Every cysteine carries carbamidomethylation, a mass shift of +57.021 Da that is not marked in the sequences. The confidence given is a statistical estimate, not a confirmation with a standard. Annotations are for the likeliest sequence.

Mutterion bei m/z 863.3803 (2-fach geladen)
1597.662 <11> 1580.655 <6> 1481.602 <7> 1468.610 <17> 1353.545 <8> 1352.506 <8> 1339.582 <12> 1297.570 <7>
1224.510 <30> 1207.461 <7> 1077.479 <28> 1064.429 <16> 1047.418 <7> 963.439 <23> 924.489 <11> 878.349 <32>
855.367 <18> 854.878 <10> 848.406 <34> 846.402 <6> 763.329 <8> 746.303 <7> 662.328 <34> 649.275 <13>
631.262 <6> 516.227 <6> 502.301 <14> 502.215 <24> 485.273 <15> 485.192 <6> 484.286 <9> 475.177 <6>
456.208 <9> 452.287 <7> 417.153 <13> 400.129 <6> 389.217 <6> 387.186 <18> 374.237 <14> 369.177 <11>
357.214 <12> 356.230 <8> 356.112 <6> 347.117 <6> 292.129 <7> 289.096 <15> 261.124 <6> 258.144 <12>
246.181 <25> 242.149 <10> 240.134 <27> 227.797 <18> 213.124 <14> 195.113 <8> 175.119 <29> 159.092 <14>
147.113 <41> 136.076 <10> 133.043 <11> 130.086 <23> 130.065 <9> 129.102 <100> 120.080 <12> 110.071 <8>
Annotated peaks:
147.113: y1
246.181: y2
374.237: y3
502.301: y4
662.328: y5
848.406: y6
963.439: y7
1077.479: y8
1339.582: y10
1468.610: y11
1597.662: y12
258.144: b2
387.186: b3
502.215: b4
649.275: b5
763.329: b6
878.349: b7
1064.429: b8
1352.506: b10
129.102: y1-H2O
130.086: y1-NH3
356.230: y3-H2O
357.214: y3-NH3
484.286: y4-H2O
485.273: y4-NH3
240.134: b2-H2O
369.177: b3-H2O
485.192: b4-NH3
631.262: b5-H2O
746.303: b6-NH3
1047.418: b8-NH3
854.878: precursor-NH3²⁺
289.096: internal CQ
347.117: internal WC
417.153: internal CQQ
475.177: internal WCQ
120.080: F immonium
133.043: C(cam) immonium
159.092: W immonium
Best candidate: KEEDFNDWCQQVK
P(correct): 99%
Could also be: -
PTMs: only the fixed ones | Molecular formula: C74H108N20O26S | Calculated mass: 1724.7464 Da | Precursor error: -0.2 ppm | Bond coverage: 12 of 12 | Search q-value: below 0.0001 | From protein: Cysteine protease (Atg4b, Q3UNF6) | Residues: 325-337 | Protein's organism: Mus musculus | Measured neutral mass: 1724.746 Da | Order taken from the database: none

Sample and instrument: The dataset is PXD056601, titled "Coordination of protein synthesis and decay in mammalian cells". Taxonomy: Mus musculus. The digestion used trypsin. Instrument and fragmentation method: Orbitrap Exploris 480, HCD.